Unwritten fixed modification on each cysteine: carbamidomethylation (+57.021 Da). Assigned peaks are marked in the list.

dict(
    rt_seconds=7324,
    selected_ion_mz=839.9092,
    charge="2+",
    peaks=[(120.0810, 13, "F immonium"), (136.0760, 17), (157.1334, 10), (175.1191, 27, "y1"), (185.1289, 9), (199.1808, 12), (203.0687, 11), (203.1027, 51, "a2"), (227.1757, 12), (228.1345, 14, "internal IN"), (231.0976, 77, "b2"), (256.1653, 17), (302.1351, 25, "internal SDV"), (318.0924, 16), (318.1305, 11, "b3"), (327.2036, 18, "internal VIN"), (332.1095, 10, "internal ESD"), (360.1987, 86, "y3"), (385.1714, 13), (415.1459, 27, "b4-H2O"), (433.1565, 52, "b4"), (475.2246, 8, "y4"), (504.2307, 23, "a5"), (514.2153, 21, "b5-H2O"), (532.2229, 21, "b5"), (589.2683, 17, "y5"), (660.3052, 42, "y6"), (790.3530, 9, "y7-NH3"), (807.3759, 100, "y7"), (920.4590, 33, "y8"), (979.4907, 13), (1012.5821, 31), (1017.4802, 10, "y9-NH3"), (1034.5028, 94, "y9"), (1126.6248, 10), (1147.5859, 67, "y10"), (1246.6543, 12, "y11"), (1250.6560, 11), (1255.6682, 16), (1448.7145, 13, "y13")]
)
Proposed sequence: TESDVINIFANDGQR, 0.99
Modifications: none | Theoretical neutral mass: 1677.7958 Da | Explained intensity: 82% | Bonds covered: 12 of 14 | Observed mass: 1677.804 Da | Residues the ladder does not order: T1-E2, G13-Q14

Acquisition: Species in the dataset: Caenorhabditis elegans and Homo sapiens. Digestion protease: trypsin. The measurements used Q Exactive HF as the mass spectrometer and HCD for fragmentation.